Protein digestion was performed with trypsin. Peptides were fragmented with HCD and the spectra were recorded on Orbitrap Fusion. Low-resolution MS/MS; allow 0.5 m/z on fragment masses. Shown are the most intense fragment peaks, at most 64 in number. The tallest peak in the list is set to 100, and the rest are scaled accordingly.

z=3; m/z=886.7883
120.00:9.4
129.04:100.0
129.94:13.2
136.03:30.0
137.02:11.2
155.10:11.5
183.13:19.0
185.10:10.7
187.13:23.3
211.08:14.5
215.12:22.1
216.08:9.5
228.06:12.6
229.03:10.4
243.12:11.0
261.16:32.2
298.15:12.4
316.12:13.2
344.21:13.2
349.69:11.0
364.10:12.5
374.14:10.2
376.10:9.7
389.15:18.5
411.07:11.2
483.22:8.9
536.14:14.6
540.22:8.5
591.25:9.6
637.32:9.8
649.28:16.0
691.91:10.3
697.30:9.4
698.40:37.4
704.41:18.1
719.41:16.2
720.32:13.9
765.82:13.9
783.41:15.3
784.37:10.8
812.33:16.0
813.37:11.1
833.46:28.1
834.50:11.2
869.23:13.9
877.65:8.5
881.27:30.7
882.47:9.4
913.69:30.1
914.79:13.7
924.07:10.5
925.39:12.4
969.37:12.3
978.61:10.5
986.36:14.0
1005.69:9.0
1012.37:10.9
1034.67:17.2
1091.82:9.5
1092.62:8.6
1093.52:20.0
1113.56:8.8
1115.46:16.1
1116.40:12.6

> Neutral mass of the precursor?
From (m/z − 1.00728) × 3 we get 2657.343 Da.

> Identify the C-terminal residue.
Lysine (K)

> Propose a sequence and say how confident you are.
KVTFDIEPYKPINTSLYLC(cam)DNK
Confidence: very strong, 99%

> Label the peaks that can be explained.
{"y1-H2O": 129.04, "y2": 261.16, "y15(2+)": 913.69, "immonium Y": 136.03, "b7": 833.46, "b9": 1093.52, "b6": 704.41, "y17(2+)": 1034.67, "y12(2+)": 719.41, "y5": 649.28, "y6": 812.33, "y13(2+)": 783.41, "y4": 536.14, "b2-NH3": 211.08, "b2": 228.06, "y7": 925.39, "b7+i": 834.50, "y2-H2O": 243.12, "y8": 1012.37, "b16(2+)": 924.07, "y3": 376.10, "b5": 591.25, "immonium F": 120.00, "b17(2+)": 1005.69, "y9": 1113.56}

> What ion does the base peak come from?
Peak m/z 129.04 -> y1-H2O: the last residue (K), charge 1+ after loss of water.

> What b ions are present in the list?
b2, b5, b6, b7, b9, b16 and b17.